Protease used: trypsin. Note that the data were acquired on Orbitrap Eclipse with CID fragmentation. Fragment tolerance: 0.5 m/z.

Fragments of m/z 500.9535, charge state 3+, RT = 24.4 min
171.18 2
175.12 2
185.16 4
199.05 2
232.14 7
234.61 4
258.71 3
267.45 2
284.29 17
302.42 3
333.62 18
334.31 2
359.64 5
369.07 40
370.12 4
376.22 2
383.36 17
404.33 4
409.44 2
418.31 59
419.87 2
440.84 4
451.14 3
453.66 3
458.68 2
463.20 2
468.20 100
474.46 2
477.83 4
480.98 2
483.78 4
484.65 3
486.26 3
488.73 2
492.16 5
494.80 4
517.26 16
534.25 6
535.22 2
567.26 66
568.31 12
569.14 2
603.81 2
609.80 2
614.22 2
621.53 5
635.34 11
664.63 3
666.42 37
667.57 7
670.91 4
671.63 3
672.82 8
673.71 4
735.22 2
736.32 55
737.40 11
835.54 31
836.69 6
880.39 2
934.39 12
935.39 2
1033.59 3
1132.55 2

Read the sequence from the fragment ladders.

The 3+ precursor at m/z 500.9535 corresponds to a neutral mass of 1499.839 Da.

The y ions, taken from the C-terminus, build up from water plus a proton (19.018):
y1 175.12: +156.10 = R
y2 232.14: +57.02 = G
y3 369.07: +136.93 = H
y4 468.20: +99.13 = V
y5 567.26: +99.06 = V
y6 666.42: +99.16 = V
y8 880.39: +213.97 = a gap that fits D + V, or L/I + T (order open)
From the last y ion up to MH+: 620.46 = a gap that fits C(+57.02) + R, after taking off the terminal +304.21 (order open)

b ions read from the N-terminal end; the starting point is a proton (1.007):
b1 376.22: +375.21 = A with the terminal +304.21
b2 463.20: +86.98 = S
b3 534.25: +71.05 = A
b5 736.32: +202.07 = a gap that fits A + M, or D + S, or T + T (order open)
b6 835.54: +99.22 = V
b7 934.39: +98.85 = V
b8 1033.59: +99.20 = V
b9 1132.55: +98.96 = V
Beyond the last b ion, up to the whole peptide (MH+, less water): 350.29 = a gap that this step does not resolve

Across the two ladders, b 534.25 to the complement of y 880.39: 87.21 = S
Across the two ladders, b 736.32 to the complement of y 880.39: 114.86 = D

Match = [+304.2071]-ASASDVVVVHGR, mass (calc.) = 1499.838 Da.

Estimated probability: 99%
Identified fragments: 175.12 = y(1) | 185.16 = y(3)++ | 232.14 = y(2) | 234.61 = y(4)++ | 284.29 = y(5)++ | 333.62 = y(6)++ | 369.07 = y(3) | 370.12 = y(3) isotope | 376.22 = b(1) | 383.36 = y(7)++ | 418.31 = b(6)++ | 440.84 = y(8)++ | 451.14 = y(4)-NH3 | 463.20 = b(2) | 468.20 = y(4) | 517.26 = b(8)++ | 534.25 = b(3) | 535.22 = b(3) isotope | 567.26 = y(5) | 568.31 = y(5) isotope | 635.34 = b(10)++ | 666.42 = y(6) | 667.57 = y(6) isotope | 736.32 = b(5) | 737.40 = b(5) isotope | 835.54 = b(6) | 836.69 = b(6) isotope | 880.39 = y(8) | 934.39 = b(7) | 935.39 = b(7) isotope | 1033.59 = b(8) | 1132.55 = b(9)